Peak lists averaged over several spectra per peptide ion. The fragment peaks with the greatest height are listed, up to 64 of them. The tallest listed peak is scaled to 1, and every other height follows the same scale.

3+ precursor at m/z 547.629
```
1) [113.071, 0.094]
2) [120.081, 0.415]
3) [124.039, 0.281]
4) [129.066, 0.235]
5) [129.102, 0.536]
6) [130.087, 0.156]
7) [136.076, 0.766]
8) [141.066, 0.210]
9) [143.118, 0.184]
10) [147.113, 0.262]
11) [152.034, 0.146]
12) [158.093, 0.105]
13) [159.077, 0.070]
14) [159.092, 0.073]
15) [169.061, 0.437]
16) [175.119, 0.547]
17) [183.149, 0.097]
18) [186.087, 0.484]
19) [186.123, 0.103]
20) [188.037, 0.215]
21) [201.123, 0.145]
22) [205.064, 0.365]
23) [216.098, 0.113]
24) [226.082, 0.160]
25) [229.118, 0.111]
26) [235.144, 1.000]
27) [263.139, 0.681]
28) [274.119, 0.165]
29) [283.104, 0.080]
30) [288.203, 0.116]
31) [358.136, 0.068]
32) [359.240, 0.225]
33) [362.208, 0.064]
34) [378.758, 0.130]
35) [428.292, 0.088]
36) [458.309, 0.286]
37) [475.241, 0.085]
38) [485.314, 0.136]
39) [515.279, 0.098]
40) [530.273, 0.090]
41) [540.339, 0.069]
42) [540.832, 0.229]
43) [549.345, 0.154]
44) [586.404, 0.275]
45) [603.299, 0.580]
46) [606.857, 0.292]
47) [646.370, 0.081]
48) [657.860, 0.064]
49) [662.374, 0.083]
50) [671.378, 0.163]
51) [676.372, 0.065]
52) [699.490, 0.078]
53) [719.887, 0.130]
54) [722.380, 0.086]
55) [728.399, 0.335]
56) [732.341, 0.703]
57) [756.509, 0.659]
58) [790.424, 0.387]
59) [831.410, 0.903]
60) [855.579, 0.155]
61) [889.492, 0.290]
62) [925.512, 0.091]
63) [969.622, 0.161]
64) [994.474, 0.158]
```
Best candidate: GQNEDQNVGIKVALR
Est. probability: 0.99
From protein: Chaperonin GroEL (groEL, P0A6F5) | Taxon: Escherichia coli | Order taken from the database: G1-Q2
Peak identities: y7 (756.509) | y1 (175.119) | b2 (186.087) | b2-NH3 (169.061) | y13 2+ (728.399) | y11 2+ (606.857) | y4 (458.309) | y5 (586.404) | y10-NH3 2+ (540.832) | y3 (359.240) | y12 2+ (671.378) | y9 (969.622) | y8 (855.579) | y10 2+ (549.345) | y9 2+ (485.314) | y7 2+ (378.758) | y13-NH3 2+ (719.887) | y2 (288.203) | a2 (158.093) | y8 2+ (428.292) | y12-H2O 2+ (662.374) | b3-NH3 (283.104) | y6 (699.490) | int. DQN (358.136)

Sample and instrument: The specimen is from Escherichia coli. Fragmentation used: HCD.